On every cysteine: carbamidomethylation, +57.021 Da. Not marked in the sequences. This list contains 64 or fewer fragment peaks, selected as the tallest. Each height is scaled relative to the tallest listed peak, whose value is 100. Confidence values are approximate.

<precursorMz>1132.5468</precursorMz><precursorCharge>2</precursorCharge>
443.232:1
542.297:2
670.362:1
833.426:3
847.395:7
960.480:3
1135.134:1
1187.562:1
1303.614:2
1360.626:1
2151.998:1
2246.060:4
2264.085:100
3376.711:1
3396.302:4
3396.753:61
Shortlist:
1. LPTMVQYAGDVELPDTFDPR, 90%
Mods: none | Chemical formula: C101H154N24O33S | Intensity explained: 62% | Backbone bonds with an ion: 8 of 19 | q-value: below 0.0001 | Neutral mass: 2263.079 Da
Interpreted peaks: 2264.085: parent, 847.395: y7, 833.426: b7, 960.480: y8, 542.297: b5, 1303.614: y11, 1360.626: y12, 670.362: b6, 443.232: b4

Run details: The proteins were cleaved with trypsin. Instrument used: timsTOF Pro.